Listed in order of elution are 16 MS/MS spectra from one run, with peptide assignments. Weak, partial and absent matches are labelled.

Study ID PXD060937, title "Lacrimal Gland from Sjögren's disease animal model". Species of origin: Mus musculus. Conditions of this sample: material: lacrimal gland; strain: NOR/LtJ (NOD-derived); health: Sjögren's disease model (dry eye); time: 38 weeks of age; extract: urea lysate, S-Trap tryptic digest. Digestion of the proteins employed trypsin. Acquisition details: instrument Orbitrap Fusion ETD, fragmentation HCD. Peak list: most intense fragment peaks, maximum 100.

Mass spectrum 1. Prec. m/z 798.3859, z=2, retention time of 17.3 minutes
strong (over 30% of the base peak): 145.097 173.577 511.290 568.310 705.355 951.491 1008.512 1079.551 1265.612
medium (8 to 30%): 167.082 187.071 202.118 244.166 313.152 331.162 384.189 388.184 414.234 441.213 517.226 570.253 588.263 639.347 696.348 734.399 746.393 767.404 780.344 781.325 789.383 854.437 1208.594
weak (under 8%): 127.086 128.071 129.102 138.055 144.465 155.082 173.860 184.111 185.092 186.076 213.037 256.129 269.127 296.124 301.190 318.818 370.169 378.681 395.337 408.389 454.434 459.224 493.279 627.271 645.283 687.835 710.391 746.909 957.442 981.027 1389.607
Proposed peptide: no reliable match

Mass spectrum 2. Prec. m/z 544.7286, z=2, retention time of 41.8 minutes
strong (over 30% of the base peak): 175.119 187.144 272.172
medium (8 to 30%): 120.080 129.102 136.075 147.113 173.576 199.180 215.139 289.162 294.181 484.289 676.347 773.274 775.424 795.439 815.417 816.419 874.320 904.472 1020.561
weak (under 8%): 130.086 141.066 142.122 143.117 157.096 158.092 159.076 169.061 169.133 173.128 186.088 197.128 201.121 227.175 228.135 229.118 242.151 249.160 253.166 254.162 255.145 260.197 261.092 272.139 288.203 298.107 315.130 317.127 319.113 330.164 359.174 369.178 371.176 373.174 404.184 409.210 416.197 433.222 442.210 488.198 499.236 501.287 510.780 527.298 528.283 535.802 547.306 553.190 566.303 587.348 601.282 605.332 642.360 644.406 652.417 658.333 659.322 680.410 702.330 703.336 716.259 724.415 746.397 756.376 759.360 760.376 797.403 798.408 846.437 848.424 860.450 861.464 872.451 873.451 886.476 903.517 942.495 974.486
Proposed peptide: TITGYC[Methylthio]N[Deamidated]NR (prob. 0.98)
Elemental formula: C43H69N13O16S2
Peak annotations:
136.075 imm(Y)
158.092 y(1)-NH3
175.119 y(1)
187.144 a(2)
197.128 b(2)-H2O
215.139 b(2)
272.139 y(2)-NH3
289.162 y(2)
404.184 y(3)
553.190 y(4)
716.259 y(5)
773.274 y(6)
874.320 y(7)

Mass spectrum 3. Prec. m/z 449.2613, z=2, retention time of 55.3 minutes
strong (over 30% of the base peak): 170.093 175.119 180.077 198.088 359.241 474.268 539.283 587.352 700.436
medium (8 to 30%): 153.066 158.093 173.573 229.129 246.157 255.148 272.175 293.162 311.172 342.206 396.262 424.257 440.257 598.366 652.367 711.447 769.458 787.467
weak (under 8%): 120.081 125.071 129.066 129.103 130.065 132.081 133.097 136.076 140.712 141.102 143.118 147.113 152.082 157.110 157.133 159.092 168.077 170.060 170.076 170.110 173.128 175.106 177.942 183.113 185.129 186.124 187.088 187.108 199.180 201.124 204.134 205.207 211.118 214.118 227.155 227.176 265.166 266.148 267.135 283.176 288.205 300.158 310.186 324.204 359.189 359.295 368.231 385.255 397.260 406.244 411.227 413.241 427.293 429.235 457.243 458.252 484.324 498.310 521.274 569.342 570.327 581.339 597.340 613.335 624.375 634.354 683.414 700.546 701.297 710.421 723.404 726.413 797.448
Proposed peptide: QS[Dehydrated]LLDLAR (prob. 0.85); alternatively something else (prob. 0.15)
Elemental formula: C39H68N12O12
Peak annotations:
157.110 y(1)-H2O
157.133 internal-LA-CO
158.093 y(1)-NH3
170.093 a(2)
175.119 y(1)
180.077 b(2)-H2O
183.113 internal-S[Dehydrated]L
185.129 internal-LA
198.088 b(2)
199.180 internal-LL-CO
227.176 internal-LL
229.129 y(2)-NH3
246.157 y(2)
283.176 a(3)
293.162 b(3)-H2O
300.158 internal-DLA
311.172 b(3)
342.206 y(6)-NH3++
359.241 y(3)
396.262 a(4)
406.244 b(4)-H2O
411.227 internal-S[Dehydrated]LLD
413.241 internal-LDLA
424.257 b(4)
440.257 precursor-H2O++
457.243 y(4)-NH3
474.268 y(4)
521.274 b(5)-H2O
539.283 b(5)
569.342 y(5)-H2O
570.327 y(5)-NH3
587.352 y(5)
624.375 a(6)
634.354 b(6)-H2O
652.367 b(6)
683.414 y(6)-NH3
700.436 y(6)
723.404 b(7)
769.458 y(7)

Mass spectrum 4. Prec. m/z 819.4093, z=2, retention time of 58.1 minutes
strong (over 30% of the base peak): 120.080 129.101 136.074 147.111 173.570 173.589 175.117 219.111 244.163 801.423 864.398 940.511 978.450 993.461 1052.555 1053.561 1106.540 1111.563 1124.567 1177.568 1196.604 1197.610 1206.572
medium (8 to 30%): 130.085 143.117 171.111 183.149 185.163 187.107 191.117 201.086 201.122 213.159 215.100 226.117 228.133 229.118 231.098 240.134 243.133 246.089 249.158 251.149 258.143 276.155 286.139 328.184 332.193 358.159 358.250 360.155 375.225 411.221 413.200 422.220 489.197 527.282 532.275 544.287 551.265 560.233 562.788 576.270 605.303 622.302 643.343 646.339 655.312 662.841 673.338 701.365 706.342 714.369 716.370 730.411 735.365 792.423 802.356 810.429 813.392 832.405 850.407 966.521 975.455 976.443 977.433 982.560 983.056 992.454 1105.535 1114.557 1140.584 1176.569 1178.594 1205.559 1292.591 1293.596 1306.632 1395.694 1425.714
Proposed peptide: AFLEALQ[Deamidated]NQAETSSK (prob. 0.60); alternatively AFLEALQNQAETSSK as its M+1 isotope (prob. 0.30); alternatively something else (prob. 0.10)
Peak annotations for the leading candidate:
120.080 imm(F)
129.101 y(1)-H2O
130.085 y(1)-NH3
147.111 y(1)
191.117 a(2)
219.111 b(2)
332.193 b(3)
422.220 y(4)
532.275 b(5)
551.265 y(5)
622.302 y(6)
864.398 y(8)
975.455 y(9)-H2O
993.461 y(9)
1106.540 y(10)
1177.568 y(11)
1306.632 y(12)

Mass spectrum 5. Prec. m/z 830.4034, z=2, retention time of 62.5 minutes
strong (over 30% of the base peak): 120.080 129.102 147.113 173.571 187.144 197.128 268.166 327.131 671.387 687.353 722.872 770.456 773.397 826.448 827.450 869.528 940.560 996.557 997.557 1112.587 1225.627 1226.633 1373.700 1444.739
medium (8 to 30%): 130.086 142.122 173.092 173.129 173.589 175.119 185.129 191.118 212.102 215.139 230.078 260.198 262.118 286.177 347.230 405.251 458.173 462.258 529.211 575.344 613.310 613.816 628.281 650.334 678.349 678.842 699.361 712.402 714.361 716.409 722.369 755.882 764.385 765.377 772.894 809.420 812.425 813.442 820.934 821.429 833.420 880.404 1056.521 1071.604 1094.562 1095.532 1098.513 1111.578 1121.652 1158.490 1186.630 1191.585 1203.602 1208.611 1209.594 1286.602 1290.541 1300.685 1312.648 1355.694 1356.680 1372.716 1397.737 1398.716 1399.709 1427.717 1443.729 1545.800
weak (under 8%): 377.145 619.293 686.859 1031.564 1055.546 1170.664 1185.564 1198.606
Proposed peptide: IC[Methylthio]PNDMAVVPITANR (prob. 0.99)
Elemental formula: C69H118N20O21S3
Peak annotations:
175.119 y(1)
671.387 y(6)
699.361 y(13)++
770.456 y(7)
869.528 y(8)
940.560 y(9)
1071.604 y(10)
1186.630 y(11)
1300.685 y(12)
1397.737 y(13)

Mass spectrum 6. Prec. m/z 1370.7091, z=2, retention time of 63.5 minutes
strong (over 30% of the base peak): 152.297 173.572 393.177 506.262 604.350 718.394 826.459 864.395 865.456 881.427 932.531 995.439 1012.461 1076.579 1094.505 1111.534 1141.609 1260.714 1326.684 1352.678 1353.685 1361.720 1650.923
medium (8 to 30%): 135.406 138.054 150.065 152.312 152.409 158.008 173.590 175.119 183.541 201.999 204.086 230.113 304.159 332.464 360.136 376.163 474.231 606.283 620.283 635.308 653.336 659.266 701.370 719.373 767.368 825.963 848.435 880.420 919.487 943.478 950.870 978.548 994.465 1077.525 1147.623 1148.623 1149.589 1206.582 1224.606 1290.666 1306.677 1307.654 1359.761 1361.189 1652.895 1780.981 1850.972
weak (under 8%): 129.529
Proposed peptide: ISEISMEVAEPGHVLAGSPPAHLIER as its M+1 isotope (prob. 0.90)
Elemental formula: C120H195N33O38S
Peak annotations:
175.119 y(1)
304.159 y(2)
825.963 y(16)++
826.459 y(16)++ 13C
932.531 y(8)
1076.579 y(10)
1147.623 y(11)
1148.623 y(11) 13C
1260.714 y(12)
1359.761 y(13)
1361.189 precursor-H2O++
1361.720 precursor-NH3++
1650.923 y(16)
1850.972 y(18)

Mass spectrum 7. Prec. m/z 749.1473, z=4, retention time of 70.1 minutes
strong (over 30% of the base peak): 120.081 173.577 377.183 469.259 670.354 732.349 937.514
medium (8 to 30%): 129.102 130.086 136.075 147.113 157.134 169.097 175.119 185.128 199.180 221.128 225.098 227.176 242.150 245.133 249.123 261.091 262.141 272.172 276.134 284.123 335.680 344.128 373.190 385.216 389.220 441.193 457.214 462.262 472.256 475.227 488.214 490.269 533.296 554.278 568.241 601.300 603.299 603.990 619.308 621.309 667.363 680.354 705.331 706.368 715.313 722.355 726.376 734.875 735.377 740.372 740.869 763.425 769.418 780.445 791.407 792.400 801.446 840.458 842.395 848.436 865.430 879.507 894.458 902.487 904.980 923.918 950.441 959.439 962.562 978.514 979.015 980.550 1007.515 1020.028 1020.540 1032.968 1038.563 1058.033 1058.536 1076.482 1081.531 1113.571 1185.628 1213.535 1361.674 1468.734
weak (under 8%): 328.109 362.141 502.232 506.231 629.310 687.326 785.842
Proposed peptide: LLSHCLLVTLASHHPADFTPAVHASLDK (prob. 0.99)
Elemental formula: C135H213N37O38S
Peak annotations:
120.081 imm(F)
129.102 y(1)-H2O
130.086 y(1)-NH3
147.113 y(1)
199.180 a(2)
227.176 b(2)
262.141 y(2)
284.123 internal-PAD
328.109 internal-SHC
335.680 y(6)++
385.216 y(7)++
441.193 internal-LSHC
462.262 y(4)
469.259 y(9)++
533.296 y(5)
554.278 b(5)
667.363 b(6)
670.354 y(6)
726.376 y(14)-NH3++
734.875 y(14)++
735.377 y(14)++ 13C
763.425 b(14)++
769.418 y(7)
780.445 b(7)
840.458 y(8)
848.436 y(24)+++
879.507 b(8)
904.980 b(17)++
937.514 y(9)
962.562 b(9)-H2O
978.514 b(18)++
979.015 b(18)++ 13C
980.550 b(9)
1007.515 y(19)++
1020.028 b(19)-H2O++
1020.540 y(10)-H2O
1038.563 y(10)
1058.033 y(20)++
1058.536 y(20)++ 13C
1185.628 y(11)
1468.734 y(14)

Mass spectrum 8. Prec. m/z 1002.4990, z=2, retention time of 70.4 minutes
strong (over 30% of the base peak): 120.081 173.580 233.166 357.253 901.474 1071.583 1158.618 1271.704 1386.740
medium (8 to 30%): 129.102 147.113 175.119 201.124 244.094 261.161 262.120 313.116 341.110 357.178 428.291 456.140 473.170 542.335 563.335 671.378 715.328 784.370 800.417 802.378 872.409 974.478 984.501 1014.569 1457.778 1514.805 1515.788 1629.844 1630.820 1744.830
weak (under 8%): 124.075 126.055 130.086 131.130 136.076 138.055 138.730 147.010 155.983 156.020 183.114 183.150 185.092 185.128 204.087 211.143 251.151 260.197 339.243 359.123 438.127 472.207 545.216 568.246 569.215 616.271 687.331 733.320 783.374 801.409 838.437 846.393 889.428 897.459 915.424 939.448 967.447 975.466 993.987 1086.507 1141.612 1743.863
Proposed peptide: IFNN[Deamidated]GADLSGITEENAPLK (prob. 0.75); alternatively IFN[Deamidated]NGADLSGITEENAPLK (prob. 0.20)
Peak annotations for the leading candidate:
120.081 imm(F)
129.102 y(1)-H2O
130.086 y(1)-NH3
147.113 y(1)
183.114 internal-LS-H2O
201.124 internal-LS
233.166 a(2)
244.094 internal-EN
260.197 y(2)
261.161 b(2)
262.120 internal-FN
339.243 y(3)-H2O
357.178 internal-GADL
357.253 y(3)
359.123 internal-N[Deamidated]GAD
428.291 y(4)
542.335 y(5)
671.378 y(6)
733.320 b(7)
783.374 y(7)-NH3
800.417 y(7)
846.393 b(8)
872.409 y(17)++
901.474 y(8)
915.424 b(9)-H2O
993.987 precursor-NH3++
1014.569 y(9)
1071.583 y(10)
1086.507 b(11)-NH3
1158.618 y(11)
1271.704 y(12)
1386.740 y(13)
1457.778 y(14)
1514.805 y(15)
1743.863 y(17)
1744.830 b(17)

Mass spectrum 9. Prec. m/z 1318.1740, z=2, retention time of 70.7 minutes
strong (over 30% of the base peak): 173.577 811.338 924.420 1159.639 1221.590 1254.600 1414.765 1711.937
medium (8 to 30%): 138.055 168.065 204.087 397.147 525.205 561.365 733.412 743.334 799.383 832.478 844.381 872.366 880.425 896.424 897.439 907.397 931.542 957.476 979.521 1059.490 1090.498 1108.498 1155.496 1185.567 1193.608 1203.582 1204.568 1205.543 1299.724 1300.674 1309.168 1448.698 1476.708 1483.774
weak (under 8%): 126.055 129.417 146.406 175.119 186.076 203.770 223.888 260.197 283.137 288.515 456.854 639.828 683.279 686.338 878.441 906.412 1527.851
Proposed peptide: HSGN[Deamidated]QTGQLPSLPSAPMVVGDSTILK (prob. 0.90)
Elemental formula: C113H187N31O39S
Peak annotations:
260.197 y(2)
397.147 b(4)
525.205 b(5)
561.365 y(5)
683.279 b(7)
733.412 y(7)
811.338 b(8)
832.478 y(8)
844.381 b(17)-NH3++
896.424 a(9)
906.412 b(9)-H2O
907.397 b(9)-NH3
924.420 b(9)
931.542 y(9)
1090.498 b(11)-H2O
1108.498 b(11)
1159.639 y(11)
1203.582 b(12)-H2O
1204.568 b(12)-NH3
1221.590 b(12)
1300.674 y(13)-NH3
1309.168 precursor-H2O++
1414.765 y(14)
1476.708 b(15)
1527.851 y(15)
1711.937 y(17)

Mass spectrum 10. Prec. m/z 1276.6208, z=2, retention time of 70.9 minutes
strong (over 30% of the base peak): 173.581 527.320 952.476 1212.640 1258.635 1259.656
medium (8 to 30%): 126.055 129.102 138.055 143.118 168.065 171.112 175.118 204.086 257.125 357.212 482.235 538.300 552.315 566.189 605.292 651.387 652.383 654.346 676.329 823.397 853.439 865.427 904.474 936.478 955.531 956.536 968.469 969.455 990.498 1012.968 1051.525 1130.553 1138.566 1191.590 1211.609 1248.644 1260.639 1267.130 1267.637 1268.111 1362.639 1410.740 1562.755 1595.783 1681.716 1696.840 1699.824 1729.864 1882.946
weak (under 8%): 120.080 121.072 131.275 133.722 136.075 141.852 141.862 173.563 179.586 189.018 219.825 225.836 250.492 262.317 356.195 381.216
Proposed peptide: AVLKDPNDHTVC[Methylthio]YLLFANQSEK as its M+1 isotope (prob. 0.90)
Elemental formula: C112H175N29O35S2
Peak annotations:
120.080 imm(F)
129.102 y(1)-H2O
136.075 imm(Y)
143.118 a(2)
171.112 b(2)
357.212 internal-LKD
527.320 b(5)
605.292 y(5)
676.329 y(6)
823.397 y(7)
853.439 b(8)
936.478 y(8)
990.498 b(9)
1012.968 y(17)++
1138.566 b(20)++
1212.640 y(10)
1267.130 precursor-H2O++
1267.637 precursor-H2O++ 13C

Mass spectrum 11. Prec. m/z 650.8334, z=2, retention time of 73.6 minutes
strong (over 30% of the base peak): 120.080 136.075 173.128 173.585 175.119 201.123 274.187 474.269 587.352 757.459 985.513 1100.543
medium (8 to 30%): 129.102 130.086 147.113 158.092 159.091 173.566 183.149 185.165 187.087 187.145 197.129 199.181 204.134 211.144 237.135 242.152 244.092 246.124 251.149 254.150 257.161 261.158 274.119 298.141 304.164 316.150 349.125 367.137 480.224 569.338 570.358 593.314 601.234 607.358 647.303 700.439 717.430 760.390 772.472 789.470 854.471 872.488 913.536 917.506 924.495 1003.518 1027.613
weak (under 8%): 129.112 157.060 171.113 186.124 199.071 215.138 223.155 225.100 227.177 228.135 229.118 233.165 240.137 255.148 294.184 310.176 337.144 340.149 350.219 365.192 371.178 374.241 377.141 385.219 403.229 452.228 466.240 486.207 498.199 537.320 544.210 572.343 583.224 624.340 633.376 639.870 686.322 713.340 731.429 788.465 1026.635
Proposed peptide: SLDMD[Dehydrated]GIIAEVR (prob. 0.90)
Elemental formula: C55H93N15O19S
Peak annotations:
158.092 y(1)-NH3
171.113 internal-GI
173.128 a(2)
175.119 y(1)
199.181 internal-II-CO
201.123 b(2)
227.177 internal-II
229.118 internal-LD
257.161 y(2)-NH3
274.187 y(2)
298.141 b(3)-H2O
316.150 b(3)
385.219 y(3)-H2O
403.229 y(3)
474.269 y(4)
544.210 b(5)
569.338 y(5)-H2O
583.224 b(6)-H2O
587.352 y(5)
601.234 b(6)
700.439 y(6)
757.459 y(7)
854.471 y(8)
985.513 y(9)
1100.543 y(10)

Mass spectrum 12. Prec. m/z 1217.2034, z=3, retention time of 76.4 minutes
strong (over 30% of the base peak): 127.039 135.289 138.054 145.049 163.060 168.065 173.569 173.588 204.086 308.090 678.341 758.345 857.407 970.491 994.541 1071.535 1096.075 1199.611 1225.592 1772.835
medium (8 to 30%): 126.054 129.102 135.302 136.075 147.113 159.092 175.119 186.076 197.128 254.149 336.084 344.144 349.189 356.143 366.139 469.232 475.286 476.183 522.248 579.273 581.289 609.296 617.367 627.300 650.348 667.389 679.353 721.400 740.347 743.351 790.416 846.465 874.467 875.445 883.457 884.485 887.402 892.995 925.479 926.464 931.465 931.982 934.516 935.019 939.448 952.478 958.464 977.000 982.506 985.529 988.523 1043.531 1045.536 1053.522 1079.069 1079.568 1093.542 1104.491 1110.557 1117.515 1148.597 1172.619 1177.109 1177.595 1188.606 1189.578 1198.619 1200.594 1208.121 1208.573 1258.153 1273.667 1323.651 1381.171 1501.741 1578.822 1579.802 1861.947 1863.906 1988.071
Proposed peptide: C[Methylthio]WSSDTYNPVPGVMHGVPSSNNYQGGFGTTLMAK as its M+1 isotope (prob. 0.65); alternatively C[Methylthio]WSSDTYN[Deamidated]PVPGVMHGVPSSNNYQGGFGTTLMAK (prob. 0.25)
Peak annotations for the leading candidate:
129.102 y(1)-H2O
136.075 imm(Y)
147.113 y(1)
159.092 imm(W)
308.090 a(2)
336.084 b(2)
349.189 y(3)
721.400 y(7)
925.479 y(9)
982.506 y(10)
1093.542 y(11)-NH3
1110.557 y(11)
1225.592 y(24)++
1323.651 y(26)++
1772.835 y(17)

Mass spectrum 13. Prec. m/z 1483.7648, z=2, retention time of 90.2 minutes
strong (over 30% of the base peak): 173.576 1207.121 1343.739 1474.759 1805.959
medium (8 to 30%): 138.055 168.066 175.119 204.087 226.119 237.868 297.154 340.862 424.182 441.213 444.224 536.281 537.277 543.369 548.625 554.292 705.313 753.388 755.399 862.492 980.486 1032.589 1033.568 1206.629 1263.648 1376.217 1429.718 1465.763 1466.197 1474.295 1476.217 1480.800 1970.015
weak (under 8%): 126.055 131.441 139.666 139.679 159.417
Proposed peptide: QSPQLPQAFYPVEHPVDVAFGDILAAR as its M+1 isotope (prob. 0.85); alternatively something else (prob. 0.15)
Elemental formula: C137H205N35O39
Peak annotations:
175.119 y(1)
226.119 internal-PQ
424.182 b(4)-NH3
441.213 b(4)
444.224 internal-PQAF
536.281 b(5)-H2O
537.277 b(5)-NH3
543.369 y(5)
554.292 b(5)
862.492 y(8)
980.486 b(9)-NH3
1032.589 y(10)
1206.629 y(22)++
1207.121 y(22)++ 13C
1343.739 y(13)
1474.759 precursor-NH3++
1480.800 y(14)
1805.959 y(17)

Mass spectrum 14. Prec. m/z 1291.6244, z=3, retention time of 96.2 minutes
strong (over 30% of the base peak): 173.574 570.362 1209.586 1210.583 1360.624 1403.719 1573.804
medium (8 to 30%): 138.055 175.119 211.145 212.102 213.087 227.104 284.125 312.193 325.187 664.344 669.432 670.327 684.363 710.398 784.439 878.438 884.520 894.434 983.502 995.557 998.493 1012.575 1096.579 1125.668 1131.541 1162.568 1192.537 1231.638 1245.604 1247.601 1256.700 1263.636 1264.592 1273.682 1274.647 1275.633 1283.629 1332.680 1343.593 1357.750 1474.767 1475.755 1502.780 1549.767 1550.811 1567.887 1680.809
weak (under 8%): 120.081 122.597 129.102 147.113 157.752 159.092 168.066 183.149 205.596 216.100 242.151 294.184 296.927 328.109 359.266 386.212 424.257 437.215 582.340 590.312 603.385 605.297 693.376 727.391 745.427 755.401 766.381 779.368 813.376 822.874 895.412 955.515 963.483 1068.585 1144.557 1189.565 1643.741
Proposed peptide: QTRPVQSWLC[Methylthio]DPDAMEQGDTPLTMLQSQVPNIVK as its M+1 isotope (prob. 0.98)
Elemental formula: C165H267N45O54S4
Peak annotations:
129.102 y(1)-H2O
147.113 y(1)
159.092 imm(W)
212.102 b(2)-H2O
213.087 b(2)-NH3
284.125 internal-PDA
294.184 internal-TPL-H2O
312.193 internal-TPL
325.187 internal-PVQ
359.266 y(3)
386.212 b(3)
424.257 internal-VPNI
570.362 y(5)
582.340 b(5)
669.432 y(6)
693.376 b(6)-NH3
710.398 b(6)
784.439 y(14)++
813.376 b(14)-H2O++
884.520 y(8)
955.515 a(8)
983.502 b(8)
995.557 y(9)-NH3
1012.575 y(9)
1096.579 b(9)
1125.668 y(10)
1245.604 b(10)
1247.601 y(23)-H2O++
1256.700 y(11)
1343.593 b(11)-NH3
1357.750 y(12)
1360.624 b(11)
1567.887 y(14)
1643.741 b(14)

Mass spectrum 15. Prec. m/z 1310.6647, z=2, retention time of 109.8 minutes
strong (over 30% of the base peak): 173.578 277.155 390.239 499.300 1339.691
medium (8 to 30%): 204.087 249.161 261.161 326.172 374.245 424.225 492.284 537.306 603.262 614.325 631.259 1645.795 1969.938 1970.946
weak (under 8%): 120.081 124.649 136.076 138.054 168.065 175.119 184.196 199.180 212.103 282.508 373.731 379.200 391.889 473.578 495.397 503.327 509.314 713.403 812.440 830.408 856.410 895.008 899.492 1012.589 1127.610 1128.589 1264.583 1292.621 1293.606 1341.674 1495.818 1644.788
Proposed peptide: LYILFPLDC[Methylthio]GVPDN[Deamidated]LSVVDPNIR as its M+1 isotope (prob. 0.90)
Elemental formula: C119H187N27O35S2
Peak annotations:
120.081 imm(F)
136.076 imm(Y)
175.119 y(1)
212.103 internal-PN
249.161 a(2)
261.161 internal-LF
277.155 b(2)
326.172 internal-PLD
374.245 internal-ILF
390.239 b(3)
499.300 y(4)
503.327 b(4)
537.306 internal-YILF
614.325 y(5)
631.259 internal-PLDC[Methylthio]GV
713.403 y(6)
899.492 y(8)
1012.589 y(9)
1127.610 y(10)
1339.691 y(12)
1644.788 y(15)
1645.795 y(15) 13C
1969.938 y(18)
1970.946 y(18) 13C

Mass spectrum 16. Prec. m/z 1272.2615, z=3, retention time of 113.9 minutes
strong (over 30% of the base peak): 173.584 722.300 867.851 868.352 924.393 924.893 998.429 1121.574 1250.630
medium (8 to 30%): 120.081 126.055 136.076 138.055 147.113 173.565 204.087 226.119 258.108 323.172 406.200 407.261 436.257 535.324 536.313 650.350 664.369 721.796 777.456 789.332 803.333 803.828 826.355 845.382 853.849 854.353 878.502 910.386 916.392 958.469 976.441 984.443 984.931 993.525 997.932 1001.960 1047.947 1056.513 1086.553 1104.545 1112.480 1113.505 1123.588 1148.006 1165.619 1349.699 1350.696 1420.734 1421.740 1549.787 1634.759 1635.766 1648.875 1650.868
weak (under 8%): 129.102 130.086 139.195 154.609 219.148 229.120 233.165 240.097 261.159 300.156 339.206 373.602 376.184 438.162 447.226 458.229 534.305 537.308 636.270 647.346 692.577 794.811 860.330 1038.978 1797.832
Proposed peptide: ATPPQIVN[Deamidated]GNHYC[Methylthio]GDYELFVEAVEQDTLQEFLK (prob. 0.45); alternatively ATPPQIVNGNHYC[Methylthio]GDYELFVEAVEQDTLQEFLK as its M+1 isotope (prob. 0.35); alternatively ATPPQIVNGN[Deamidated]HYC[Methylthio]GDYELFVEAVEQDTLQEFLK (prob. 0.10); alternatively something else (prob. 0.10)
Peak annotations for the leading candidate:
120.081 imm(F)
129.102 y(1)-H2O
130.086 y(1)-NH3
136.076 imm(Y)
147.113 y(1)
300.156 internal-VEA
323.172 internal-PPQ
339.206 internal-PQI
406.200 internal-YEL
407.261 y(3)
436.257 internal-PPQI
447.226 internal-FVEA
458.229 internal-QDTL
535.324 internal-PPQIV
536.313 y(4)
647.346 y(5)-NH3
650.350 internal-PPQIVN[Deamidated]
664.369 y(5)
777.456 y(6)
878.502 y(7)
993.525 y(8)
1104.545 y(9)-NH3
1121.574 y(9)
1250.630 y(10)
1349.699 y(11)
1350.696 y(11) 13C
1420.734 y(12)
1549.787 y(13)
1648.875 y(14)